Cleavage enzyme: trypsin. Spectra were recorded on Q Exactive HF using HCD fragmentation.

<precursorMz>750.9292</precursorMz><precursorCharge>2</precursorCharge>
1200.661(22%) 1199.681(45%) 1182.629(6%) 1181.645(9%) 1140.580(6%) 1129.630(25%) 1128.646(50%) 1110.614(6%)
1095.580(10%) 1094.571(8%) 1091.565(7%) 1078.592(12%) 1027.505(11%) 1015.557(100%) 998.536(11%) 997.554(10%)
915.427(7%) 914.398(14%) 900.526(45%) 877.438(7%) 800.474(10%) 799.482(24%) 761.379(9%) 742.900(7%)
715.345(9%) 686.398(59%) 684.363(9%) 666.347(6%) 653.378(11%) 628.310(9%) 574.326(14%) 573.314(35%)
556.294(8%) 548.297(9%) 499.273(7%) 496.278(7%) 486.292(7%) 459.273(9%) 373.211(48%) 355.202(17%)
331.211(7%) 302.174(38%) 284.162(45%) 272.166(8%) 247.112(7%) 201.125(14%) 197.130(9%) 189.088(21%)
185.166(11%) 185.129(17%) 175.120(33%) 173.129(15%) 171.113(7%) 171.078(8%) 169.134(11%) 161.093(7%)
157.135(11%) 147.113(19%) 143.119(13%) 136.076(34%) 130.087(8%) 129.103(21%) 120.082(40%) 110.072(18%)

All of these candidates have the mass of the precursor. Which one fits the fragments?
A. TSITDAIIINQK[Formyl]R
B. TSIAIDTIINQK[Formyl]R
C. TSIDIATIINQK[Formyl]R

Select B (TSIAIDTIINQK[Formyl]R).

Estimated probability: 0.90
Annotation: internal IA-CO = 157.14, a2 = 161.09, b2-H2O = 171.08, internal SI-CO = 173.13, y1 = 175.12, internal IA = 185.13, b2 = 189.09, internal SI = 201.13, b3-H2O = 284.16, b3 = 302.17, y2 = 331.21, b4-H2O = 355.20, b4 = 373.21, y3 = 459.27, b5 = 486.29, y8-H2O^2 = 499.27, y4 = 573.31, b7-H2O = 684.36, y5 = 686.40, y6 = 799.48, y7 = 900.53, y8-H2O = 997.55, y8-NH3 = 998.54, y8 = 1015.56, y9 = 1128.65, y10 = 1199.68